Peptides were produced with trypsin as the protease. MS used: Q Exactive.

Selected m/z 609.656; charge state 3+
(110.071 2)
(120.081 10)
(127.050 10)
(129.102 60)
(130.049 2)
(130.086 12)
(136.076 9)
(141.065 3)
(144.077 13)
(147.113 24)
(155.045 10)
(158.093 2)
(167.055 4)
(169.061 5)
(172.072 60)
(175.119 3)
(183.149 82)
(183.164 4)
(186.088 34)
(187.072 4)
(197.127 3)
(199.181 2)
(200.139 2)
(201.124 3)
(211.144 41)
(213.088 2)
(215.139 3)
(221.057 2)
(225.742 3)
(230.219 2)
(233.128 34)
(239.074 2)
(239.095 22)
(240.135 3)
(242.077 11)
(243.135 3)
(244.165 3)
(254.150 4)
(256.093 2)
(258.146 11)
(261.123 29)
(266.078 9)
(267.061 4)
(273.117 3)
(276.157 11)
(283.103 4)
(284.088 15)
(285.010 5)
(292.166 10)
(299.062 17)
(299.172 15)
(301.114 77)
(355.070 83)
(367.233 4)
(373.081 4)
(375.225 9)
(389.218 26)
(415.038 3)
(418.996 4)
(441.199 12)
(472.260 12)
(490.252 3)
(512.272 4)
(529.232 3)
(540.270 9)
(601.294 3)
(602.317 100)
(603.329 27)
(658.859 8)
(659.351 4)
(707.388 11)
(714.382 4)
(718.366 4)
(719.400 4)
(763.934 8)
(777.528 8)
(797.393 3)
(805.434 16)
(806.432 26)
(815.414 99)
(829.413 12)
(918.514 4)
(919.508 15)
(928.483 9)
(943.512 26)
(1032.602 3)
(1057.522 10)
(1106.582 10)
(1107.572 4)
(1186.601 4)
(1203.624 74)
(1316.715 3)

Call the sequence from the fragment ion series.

The precursor has m/z 609.656 and charge 3+, which gives a neutral mass of 1825.946 Da.

y fragments, read from the C-terminus, starting with one water and one proton (19.018):
y1 147.113: +128.095 = K
y2 276.157: +129.044 = E
y3 375.225: +99.068 = V
y4 490.252: +115.027 = D
y5 603.329: +113.077 = L/I
y6 718.366: +115.037 = D
y7 815.414: +97.048 = P
y8 943.512: +128.098 = K
y9 1106.582: +163.070 = Y
y10 1203.624: +97.042 = P
y11 1316.715: +113.091 = L/I
Last y ion to MH+: 510.24 = residues not identified by this step

b ladder (N-terminus first), start = proton (1.007):
b2 172.072: +171.065 = possibly G + N (order not shown)
b3 301.114: +129.042 = E

Given the precursor mass, the b ion at 301.114 and the y ion at 1316.715 break bonds that are 210.13 apart: possibly L/I + P (order not shown)

The steps fix [gap 171.065]E[gap 210.13]LPYKPDLDVEK, where a mass stands for residues that they leave open. Any L could be I.

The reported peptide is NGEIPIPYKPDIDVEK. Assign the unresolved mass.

NG weighs 171.064, for the gap of 171.065.
IP weighs 210.137, for the gap of 210.13.
The whole peptide comes to 1825.946 Da, against 1825.946 measured.

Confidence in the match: almost certain
Identified fragments: y1 = 147.113; y2 = 276.157; y3 = 375.225; y4 = 490.252; y5 = 603.329; y6 = 718.366; y7 = 815.414; y8 = 943.512; y8²⁺ = 472.260; y9 = 1106.582; y10 = 1203.624; y10²⁺ = 602.317; y11 = 1316.715; y11²⁺ = 658.859; y12²⁺ = 707.388; y13²⁺ = 763.934; b2 = 172.072; b3 = 301.114; y1-H2O = 129.102; y1-NH3 = 130.086; y2-H2O = 258.146; y7-H2O = 797.393; y10-NH3 = 1186.601; b2-NH3 = 155.045; b3-H2O = 283.103; b3-NH3 = 284.088; a2 = 144.077; a3 = 273.117; internal GE-H2O = 169.061; internal IP-CO = 183.149; internal GE = 187.072; internal IP = 211.144; internal PD = 213.088; internal EI-CO = 215.139; internal PY-CO = 233.128; internal EI = 243.135; internal PY = 261.123; internal YK = 292.166; internal PYK = 389.218; internal PDID = 441.199; internal PDIDV = 540.270; internal PYKPDI = 714.382; immonium Y = 136.076